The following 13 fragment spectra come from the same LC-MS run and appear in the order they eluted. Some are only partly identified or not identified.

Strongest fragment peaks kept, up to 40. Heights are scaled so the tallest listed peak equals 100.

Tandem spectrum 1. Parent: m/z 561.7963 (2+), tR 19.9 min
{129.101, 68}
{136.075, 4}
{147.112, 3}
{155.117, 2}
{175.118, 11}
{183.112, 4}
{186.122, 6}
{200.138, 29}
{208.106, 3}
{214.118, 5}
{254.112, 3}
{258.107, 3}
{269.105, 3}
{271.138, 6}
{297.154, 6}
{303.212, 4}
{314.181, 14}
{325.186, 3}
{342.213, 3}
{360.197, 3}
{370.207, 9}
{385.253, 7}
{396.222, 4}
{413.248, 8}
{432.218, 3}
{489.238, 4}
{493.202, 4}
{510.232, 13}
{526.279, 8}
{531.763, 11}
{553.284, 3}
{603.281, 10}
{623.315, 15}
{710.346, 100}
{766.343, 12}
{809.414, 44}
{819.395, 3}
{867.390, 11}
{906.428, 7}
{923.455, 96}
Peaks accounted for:
y1 175.118
y4 510.232
y5 623.315
y6 710.346
y7 809.414
y8 923.455
y9(2+) 526.279
b2 200.138
b3 314.181
b4 413.248
y4-17 493.202
y8-17 906.428
b2-17 183.112
b3-17 297.154
b4-17 396.222
a4 385.253
precursor-17(2+) 553.284
internal NV-28 186.122
internal NV 214.118
internal KNV 342.213
Interpretation: AKNVSITM(+31.99)AR, probability 85%
Mods: dioxidation on M8 | Theoretical neutral mass: 1121.5863 Da | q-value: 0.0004

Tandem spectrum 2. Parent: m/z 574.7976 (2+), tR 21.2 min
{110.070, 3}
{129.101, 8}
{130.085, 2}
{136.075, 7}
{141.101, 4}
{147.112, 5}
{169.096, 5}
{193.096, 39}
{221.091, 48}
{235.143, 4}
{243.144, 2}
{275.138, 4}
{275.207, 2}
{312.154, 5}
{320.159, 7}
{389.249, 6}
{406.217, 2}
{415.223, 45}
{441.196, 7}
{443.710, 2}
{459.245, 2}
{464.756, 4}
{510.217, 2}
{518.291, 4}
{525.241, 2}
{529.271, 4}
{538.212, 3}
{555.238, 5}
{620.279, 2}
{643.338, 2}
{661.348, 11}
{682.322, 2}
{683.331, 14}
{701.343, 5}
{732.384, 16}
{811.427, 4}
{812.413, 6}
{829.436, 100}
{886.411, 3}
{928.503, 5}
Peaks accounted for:
y1 147.112
y2 275.207
y3 389.249
y4 518.291
y5 661.348
y6 732.384
y7 829.436
y7(2+) 415.223
y8 928.503
y8(2+) 464.756
b2 221.091
b3 320.159
y1-18 129.101
y1-17 130.085
y5-18 643.338
y7-18 811.427
y7-17 812.413
y7-18(2+) 406.217
a2 193.096
internal PA-28 141.101
internal PA 169.096
internal NK 243.144
internal PAE(+14.02) 312.154
internal PAE(+14.02)E 441.196
internal PAE(+14.02)EN 555.238
internal PAE(+14.02)ENK 683.331
immonium Y 136.075
Interpretation: GYVPAE(+14.02)ENKK, probability 85%
Mods: methylation on E6 | Theoretical neutral mass: 1147.5873 Da | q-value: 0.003

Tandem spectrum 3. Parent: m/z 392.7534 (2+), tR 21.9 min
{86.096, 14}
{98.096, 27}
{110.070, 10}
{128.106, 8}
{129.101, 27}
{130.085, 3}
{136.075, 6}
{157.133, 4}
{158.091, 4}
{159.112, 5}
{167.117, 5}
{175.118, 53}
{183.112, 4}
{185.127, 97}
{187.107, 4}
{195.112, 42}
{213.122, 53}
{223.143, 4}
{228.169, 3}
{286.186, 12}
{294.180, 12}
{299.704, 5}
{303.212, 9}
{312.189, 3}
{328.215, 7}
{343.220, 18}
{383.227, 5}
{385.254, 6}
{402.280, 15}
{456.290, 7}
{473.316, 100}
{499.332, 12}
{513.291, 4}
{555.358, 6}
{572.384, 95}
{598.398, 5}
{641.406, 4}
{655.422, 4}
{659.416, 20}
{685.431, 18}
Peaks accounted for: no assignments
Interpretation: no reliable match

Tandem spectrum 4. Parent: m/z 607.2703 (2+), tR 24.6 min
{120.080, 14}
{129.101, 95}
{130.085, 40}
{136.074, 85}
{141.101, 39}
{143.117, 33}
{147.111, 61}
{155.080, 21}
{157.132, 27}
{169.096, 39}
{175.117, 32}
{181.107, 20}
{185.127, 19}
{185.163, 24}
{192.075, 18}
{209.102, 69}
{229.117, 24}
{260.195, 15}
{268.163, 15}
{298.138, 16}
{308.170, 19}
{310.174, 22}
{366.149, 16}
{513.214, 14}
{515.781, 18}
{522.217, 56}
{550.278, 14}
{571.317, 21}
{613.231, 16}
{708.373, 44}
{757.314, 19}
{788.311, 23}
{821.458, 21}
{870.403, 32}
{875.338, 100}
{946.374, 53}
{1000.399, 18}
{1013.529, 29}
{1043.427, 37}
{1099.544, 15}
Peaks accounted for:
y1 147.111
y2 310.174
y6 788.311
y7 875.338
y8 946.374
y9 1043.427
y9(2+) 522.217
b3 268.163
y1-18 129.101
y1-17 130.085
y9-18(2+) 513.214
b8-18 757.314
a2 143.117
internal PA-28 141.101
internal PA 169.096
immonium Y 136.074
Interpretation: GIPASAM(+31.99)DEYK, probability 85%
Mods: dioxidation on M7 | Theoretical neutral mass: 1212.5333 Da | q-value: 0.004

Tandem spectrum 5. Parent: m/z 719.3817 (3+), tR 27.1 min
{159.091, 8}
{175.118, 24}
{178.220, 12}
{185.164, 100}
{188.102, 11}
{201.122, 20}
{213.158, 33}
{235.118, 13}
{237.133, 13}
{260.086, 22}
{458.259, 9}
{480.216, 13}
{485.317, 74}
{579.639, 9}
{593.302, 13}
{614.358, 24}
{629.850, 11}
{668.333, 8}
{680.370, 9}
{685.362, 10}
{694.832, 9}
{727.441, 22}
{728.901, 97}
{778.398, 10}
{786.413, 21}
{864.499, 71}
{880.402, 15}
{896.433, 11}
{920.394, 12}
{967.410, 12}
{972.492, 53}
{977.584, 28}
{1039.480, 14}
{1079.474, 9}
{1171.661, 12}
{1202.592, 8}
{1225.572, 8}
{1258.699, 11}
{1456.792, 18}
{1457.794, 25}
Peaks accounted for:
y1 175.118
y4 485.317
y5 614.358
y6 727.441
y7 864.499
y8 977.584
y10 1171.661
y11 1258.699
y11(2+) 629.850
y12(2+) 680.370
y13 1456.792
y13(2+) 728.901
y14(2+) 786.413
y18(2+) 972.492
b2 213.158
a2 185.164
internal IS 201.122
internal SGD 260.086
internal PTSGH 480.216
internal PTSGHI 593.302
y13+i 1457.794
Interpretation: VISGDIDPTSGHIHLEPGK(+28.03)R, probability 85%
Mods: dimethylation on K19 | Theoretical neutral mass: 2155.1386 Da | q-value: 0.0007

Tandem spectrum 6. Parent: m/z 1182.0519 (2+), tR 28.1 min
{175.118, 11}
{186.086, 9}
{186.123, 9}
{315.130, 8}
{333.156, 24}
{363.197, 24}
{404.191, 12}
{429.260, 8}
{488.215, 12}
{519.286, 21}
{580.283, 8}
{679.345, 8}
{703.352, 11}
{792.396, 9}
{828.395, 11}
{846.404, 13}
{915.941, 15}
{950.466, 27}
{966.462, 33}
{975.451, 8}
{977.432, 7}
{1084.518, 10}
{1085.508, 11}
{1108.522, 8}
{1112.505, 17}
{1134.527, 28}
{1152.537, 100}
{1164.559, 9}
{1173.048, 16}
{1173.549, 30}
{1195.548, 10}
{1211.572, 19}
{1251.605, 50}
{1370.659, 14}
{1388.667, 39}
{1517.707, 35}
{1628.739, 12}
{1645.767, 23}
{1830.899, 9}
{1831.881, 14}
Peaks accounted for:
y1 175.118
y3 363.197
y5 519.286
y7 792.396
y9 950.466
y10 1152.537
y11 1251.605
y12 1388.667
y13 1517.707
y14 1645.767
y16(2+) 915.941
y20(2+) 1108.522
b3 333.156
b4 404.191
b8 846.404
b9 975.451
b10 1112.505
b11 1211.572
y10-18 1134.527
y12-18 1370.659
y14-17 1628.739
b8-18 828.395
a10 1084.518
precursor-18(2+) 1173.048
precursor-17(2+) 1173.549
internal AN 186.086
internal GK 186.123
internal NAE 315.130
Interpretation: FANAEGKQEHVW(+15.99)GTSWGVSTR, probability 70%

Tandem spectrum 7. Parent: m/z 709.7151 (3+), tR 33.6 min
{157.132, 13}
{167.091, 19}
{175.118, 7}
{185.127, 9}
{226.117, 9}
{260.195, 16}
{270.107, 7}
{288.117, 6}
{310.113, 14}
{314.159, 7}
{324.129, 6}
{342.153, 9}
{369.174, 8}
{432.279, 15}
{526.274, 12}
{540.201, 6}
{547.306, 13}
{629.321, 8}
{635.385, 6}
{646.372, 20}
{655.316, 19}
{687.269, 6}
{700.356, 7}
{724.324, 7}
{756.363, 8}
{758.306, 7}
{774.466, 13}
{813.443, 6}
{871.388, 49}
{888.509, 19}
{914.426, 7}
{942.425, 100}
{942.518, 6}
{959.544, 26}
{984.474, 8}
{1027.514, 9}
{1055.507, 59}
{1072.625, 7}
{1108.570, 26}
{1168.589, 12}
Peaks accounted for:
y2 260.195
y4 432.279
y5 547.306
y6 646.372
y7 774.466
y8 888.509
y9 959.544
y10 1072.625
b2 185.127
b4 526.274
b5 655.316
b6 756.363
b7 871.388
b8 942.425
b9 1055.507
b10 1168.589
y9-17 942.518
a2 157.132
a8 914.426
a9 1027.514
internal TDA-18 270.107
internal TDA 288.117
internal FH(+57.02)-28 314.159
internal H(+57.02)E 324.129
internal FH(+57.02) 342.153
internal H(+57.02)ETD 540.201
Interpretation: AIFH(+57.02)ETDALIANKVDTALK, probability 70%

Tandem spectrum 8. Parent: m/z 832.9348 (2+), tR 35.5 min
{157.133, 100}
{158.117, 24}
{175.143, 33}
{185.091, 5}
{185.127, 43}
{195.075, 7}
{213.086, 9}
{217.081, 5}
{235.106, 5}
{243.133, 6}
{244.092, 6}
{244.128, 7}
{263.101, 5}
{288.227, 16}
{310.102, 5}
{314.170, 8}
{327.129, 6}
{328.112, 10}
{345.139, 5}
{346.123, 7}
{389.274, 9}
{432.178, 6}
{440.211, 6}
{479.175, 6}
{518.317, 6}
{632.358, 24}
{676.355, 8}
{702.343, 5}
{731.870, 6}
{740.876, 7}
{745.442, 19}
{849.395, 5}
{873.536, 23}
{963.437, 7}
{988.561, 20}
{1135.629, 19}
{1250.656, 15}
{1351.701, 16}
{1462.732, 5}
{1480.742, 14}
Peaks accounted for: no assignments
Interpretation: none found

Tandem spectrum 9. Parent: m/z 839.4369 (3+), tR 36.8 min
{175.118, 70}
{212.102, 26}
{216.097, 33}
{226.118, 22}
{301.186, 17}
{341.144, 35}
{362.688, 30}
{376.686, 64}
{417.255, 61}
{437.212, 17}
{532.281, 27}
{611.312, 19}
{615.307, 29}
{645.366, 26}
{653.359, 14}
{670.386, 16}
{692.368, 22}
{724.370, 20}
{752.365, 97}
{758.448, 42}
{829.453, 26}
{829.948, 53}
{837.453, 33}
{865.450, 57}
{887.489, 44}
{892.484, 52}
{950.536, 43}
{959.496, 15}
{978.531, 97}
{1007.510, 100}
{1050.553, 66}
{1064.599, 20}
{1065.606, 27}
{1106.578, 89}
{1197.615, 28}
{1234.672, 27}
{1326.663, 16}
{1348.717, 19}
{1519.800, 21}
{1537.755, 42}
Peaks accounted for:
y1 175.118
y3 417.255
y4 532.281
y5 645.366
y6 758.448
y7 887.489
y8 1050.553
y9 1197.615
y10 1326.663
y12 1537.755
b5 615.307
b6 752.365
b6(2+) 376.686
b7 865.450
b8 978.531
b12-18(2+) 724.370
a7 837.453
a8 950.536
internal PN 212.102
internal PNE 341.144
Interpretation: TDRIEHILPNEFYELIDKNR as its M+1 isotope, probability 90%
Mods: none | Theoretical neutral mass: 2514.2867 Da | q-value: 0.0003

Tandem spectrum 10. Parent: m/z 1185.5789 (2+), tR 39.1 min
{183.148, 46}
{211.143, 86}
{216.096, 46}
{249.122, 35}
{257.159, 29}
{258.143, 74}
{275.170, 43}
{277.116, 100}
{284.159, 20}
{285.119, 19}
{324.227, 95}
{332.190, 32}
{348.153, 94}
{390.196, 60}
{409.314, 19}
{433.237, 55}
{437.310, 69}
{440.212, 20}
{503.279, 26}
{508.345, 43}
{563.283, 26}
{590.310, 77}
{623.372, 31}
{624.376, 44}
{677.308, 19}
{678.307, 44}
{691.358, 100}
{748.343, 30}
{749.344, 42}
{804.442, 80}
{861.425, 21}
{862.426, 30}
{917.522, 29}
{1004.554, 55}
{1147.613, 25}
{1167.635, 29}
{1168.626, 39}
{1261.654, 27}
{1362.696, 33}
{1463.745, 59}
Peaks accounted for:
y2 275.170
y3 390.196
y4 503.279
y5 590.310
y6 691.358
y7 804.442
y8 917.522
y9 1004.554
y10 1147.613
y11 1261.654
y12 1362.696
y13 1463.745
b2 277.116
b3 348.153
y2-18 257.159
y2-17 258.143
a2 249.122
internal NT 216.096
Interpretation: FEAANTSSVTTNE(+14.02)SLLTSLDQK, probability 90%
Mods: methylation on E13 | Theoretical neutral mass: 2369.1598 Da | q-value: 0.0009

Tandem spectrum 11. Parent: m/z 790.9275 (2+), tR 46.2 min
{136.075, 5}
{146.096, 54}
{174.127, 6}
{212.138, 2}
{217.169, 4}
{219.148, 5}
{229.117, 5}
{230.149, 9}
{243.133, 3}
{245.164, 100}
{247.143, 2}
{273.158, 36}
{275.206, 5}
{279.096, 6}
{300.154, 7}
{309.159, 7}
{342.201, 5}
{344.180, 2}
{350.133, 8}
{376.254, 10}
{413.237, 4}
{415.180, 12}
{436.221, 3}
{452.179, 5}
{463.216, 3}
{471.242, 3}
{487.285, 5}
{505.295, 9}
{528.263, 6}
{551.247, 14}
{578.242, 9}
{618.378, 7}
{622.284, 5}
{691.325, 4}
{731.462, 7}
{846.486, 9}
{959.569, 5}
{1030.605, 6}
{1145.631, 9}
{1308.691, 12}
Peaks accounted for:
y2 275.206
y3 376.254
y4 505.295
y5 618.378
y6 731.462
y7 846.486
y8 959.569
y9 1030.605
y10 1145.631
y11 1308.691
b2 273.158
b3 436.221
b4 551.247
b5 622.284
y4-18 487.285
a2 245.164
internal TK-18 212.138
internal ID 229.117
internal TK 230.149
internal IE 243.133
internal YD 279.096
internal DAI 300.154
internal IDI 342.201
internal IET 344.180
internal YDA 350.133
internal AIDI 413.237
internal DAID 415.180
internal YDAI 463.216
internal DIIE 471.242
immonium Y 136.075
Interpretation: (+26.02)-VFYDAIDIIETKK, probability 85%
Mods: an acetaldehyde adduct on the N-terminus | Theoretical neutral mass: 1579.8498 Da | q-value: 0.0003

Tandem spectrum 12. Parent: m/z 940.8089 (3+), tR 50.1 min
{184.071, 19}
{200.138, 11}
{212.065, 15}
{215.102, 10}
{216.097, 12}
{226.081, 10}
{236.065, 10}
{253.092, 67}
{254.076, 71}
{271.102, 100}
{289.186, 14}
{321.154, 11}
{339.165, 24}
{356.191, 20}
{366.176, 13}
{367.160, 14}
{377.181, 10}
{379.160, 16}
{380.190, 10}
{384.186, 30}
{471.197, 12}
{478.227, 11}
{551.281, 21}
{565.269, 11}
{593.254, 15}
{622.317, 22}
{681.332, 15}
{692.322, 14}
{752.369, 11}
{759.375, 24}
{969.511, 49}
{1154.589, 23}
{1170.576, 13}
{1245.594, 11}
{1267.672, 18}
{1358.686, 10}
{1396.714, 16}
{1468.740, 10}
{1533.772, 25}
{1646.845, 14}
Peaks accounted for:
y3 289.186
y5 551.281
y6 622.317
y7 759.375
y7(2+) 380.190
y9 969.511
y11 1154.589
y12 1267.672
y13 1396.714
y14 1533.772
y15 1646.845
b2 271.102
b3 384.186
y2-18 200.138
b2-18 253.092
b2-17 254.076
b3-18 366.176
b3-17 367.160
a3 356.191
internal VD 215.102
internal TN 216.097
internal NYV 377.181
internal TNY 379.160
internal HAFD 471.197
internal VTNY 478.227
internal PLHAFD 681.332
Interpretation: (+42.01)-NNIVDVTNYVLHELGQPLHAFDAAK, probability 45%

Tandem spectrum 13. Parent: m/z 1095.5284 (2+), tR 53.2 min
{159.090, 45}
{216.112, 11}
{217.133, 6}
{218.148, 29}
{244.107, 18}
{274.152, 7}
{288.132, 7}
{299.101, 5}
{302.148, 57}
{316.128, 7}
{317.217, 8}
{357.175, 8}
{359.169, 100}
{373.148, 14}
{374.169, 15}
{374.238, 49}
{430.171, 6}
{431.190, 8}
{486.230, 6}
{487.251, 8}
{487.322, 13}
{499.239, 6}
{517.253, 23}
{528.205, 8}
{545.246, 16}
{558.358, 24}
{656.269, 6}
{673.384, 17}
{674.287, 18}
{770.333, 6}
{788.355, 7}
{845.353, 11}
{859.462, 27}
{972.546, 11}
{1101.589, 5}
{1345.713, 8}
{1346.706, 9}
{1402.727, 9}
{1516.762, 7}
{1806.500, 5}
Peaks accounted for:
y2 218.148
y3 317.217
y4 374.238
y5 487.322
y6 558.358
y7 673.384
y8 859.462
y9 972.546
y10 1101.589
y12 1345.713
y13 1402.727
y14 1516.762
b3 302.148
b4 359.169
b5 545.246
b6 674.287
b8 845.353
a3 274.152
a5 517.253
internal GW-28 216.112
internal GW 244.107
internal WE-28 288.132
internal WE 316.128
internal DAIG 357.175
internal GWE 373.148
internal PFE 374.169
internal WEN 430.171
internal GPFE 431.190
internal IWDA 486.230
internal PFEI 487.251
internal PFEIWD 788.355
immonium W 159.090
y12+i 1346.706
Interpretation: (+26.02)-AGFGWENGPFEIWDAIGVAK, probability 90%
Mods: an acetaldehyde adduct on the N-terminus | Theoretical neutral mass: 2189.0582 Da | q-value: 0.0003

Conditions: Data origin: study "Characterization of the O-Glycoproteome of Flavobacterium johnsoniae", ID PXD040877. The sample was obtained from Flavobacterium johnsoniae UW101. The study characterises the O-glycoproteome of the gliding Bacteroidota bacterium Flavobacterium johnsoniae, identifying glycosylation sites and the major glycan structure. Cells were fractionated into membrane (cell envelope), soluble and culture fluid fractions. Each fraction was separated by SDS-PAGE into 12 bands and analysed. Sample conditions: strain: UW101; material: soluble fraction; extract: SDS-PAGE gel bands, trypsin digest. Proteins were subjected to digestion with trypsin. MS instrument: Orbitrap Fusion Lumos.